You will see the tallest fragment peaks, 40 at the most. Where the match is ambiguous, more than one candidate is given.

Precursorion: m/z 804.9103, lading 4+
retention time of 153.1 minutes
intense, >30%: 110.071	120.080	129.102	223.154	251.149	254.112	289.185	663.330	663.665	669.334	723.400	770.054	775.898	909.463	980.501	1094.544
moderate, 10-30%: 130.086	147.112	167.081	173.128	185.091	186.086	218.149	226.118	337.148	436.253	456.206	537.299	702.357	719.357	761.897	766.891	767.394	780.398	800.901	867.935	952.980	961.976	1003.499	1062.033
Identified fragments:
  147.112 y1
  218.149 y2
  289.185 y3
  436.253 y4
  537.299 y5
  723.400 y7
  909.463 y9
  980.501 y10
  1094.544 y11
  251.149 b2
  780.398 b7
  719.357 b13++
  775.898 b14++
  867.935 b16++
  961.976 b18++
  1062.033 b20++
  770.054 b22+++
  129.102 y1-H2O
  130.086 y1-NH3
  766.891 b14-H2O++
  952.980 b18-H2O++
  1003.499 b19-H2O++
  223.154 a2
  167.081 int. PS-H2O
  185.091 int. PS
  186.086 int. GQ
  226.118 int. PQ
  110.071 imm H
  120.080 imm F
  767.394 b14-H2O++ isotope
Ranked matches:
1. HIGQSEKPPQFSTIPSSTTVNAGESVTFAAK [firm, 99%]
Molecular formula: C141H222N38O48
Precursor mass error: +0.7 ppm
Matched intensity: 79%
Protein's organism: Brugia malayi
Measured neutral mass: 3215.612 Da
Residues the ladder does not order: H1-I2, G3-K7, P8-T13, P15-S16, S17-T18, T19-V20, G23-E24, S25-V26

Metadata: organism=Brugia malayi. The proteins underwent trypsin digestion. Data were collected on Q Exactive.